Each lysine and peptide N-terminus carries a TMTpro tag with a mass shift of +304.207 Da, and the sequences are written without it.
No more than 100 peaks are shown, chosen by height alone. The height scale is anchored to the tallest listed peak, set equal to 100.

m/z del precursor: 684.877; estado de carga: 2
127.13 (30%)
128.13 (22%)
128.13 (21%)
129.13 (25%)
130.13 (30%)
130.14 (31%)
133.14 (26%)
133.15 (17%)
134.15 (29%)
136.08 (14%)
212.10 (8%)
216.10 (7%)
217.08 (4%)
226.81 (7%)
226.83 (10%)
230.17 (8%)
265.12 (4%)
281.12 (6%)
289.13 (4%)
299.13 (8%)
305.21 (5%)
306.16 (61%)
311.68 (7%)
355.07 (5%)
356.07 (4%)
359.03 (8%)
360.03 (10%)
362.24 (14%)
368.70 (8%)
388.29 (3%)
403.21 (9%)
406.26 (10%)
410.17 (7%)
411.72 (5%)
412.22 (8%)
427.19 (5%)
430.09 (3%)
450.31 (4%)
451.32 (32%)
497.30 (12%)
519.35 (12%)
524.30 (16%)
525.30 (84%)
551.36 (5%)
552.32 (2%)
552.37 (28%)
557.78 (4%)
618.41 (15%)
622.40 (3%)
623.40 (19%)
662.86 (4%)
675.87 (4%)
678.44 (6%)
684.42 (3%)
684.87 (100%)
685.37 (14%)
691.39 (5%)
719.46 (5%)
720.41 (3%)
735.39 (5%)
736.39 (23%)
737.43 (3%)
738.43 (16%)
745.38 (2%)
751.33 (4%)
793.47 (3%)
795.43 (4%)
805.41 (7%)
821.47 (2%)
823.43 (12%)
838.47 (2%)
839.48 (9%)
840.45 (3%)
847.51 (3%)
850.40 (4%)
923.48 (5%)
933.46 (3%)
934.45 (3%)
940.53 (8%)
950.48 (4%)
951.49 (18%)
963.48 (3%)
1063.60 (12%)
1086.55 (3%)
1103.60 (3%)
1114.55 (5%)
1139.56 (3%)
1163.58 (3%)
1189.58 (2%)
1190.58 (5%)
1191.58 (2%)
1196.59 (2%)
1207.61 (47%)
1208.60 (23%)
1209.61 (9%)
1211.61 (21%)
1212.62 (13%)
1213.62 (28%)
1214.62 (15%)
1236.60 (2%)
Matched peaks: y2 +MR (306.16), y6 (751.33), y7 +V (850.40), y8 +I (963.48), b1 +T (406.26), b2 +I (519.35), b3 +V (618.41), b4 +T (719.46), b5 +Q (847.51), b7 +TD (1063.60), y2-NH3 (289.13), p-H2O++ (675.87), p++ (684.87), tag ion (305.21), tag reporter (127.13), tag reporter (128.13), tag reporter (128.13), tag reporter (129.13), tag reporter (130.13), tag reporter (130.14), tag reporter (133.14), tag reporter (133.15), tag reporter (134.15), p++ isotope (685.37)
Proposed peptide: TIVTQTDMR
Assignment confidence: firm, 99%
Formula: C51[13C]7H102N14[15N]2O19S
Theoretical neutral mass: 1367.7403 Da
Intensity explained: 40%
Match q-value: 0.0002
Species: Bdellovibrio bacteriovorus
Another precursor seems to contribute: GYPNSQYTTDATK (3+, m/z 685.36): y1 (451.32), b2 (525.30), y2 (552.37), y3 (623.40), b4 (736.39), y4 (738.43), b5 (823.43), y5 (839.48), y6 (940.53), b6 (951.49), b7 (1114.55)

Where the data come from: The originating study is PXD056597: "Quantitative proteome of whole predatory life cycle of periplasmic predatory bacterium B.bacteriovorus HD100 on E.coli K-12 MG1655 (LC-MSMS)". The analysed material came from Bdellovibrio bacteriovorus HD100. Sample conditions: strain: HD100 and K-12 MG1655; material: cell pellet; genotype: wild type; medium: Ca/HEPES buffer. Proteins were digested with trypsin. Spectrometer: Orbitrap Fusion Lumos.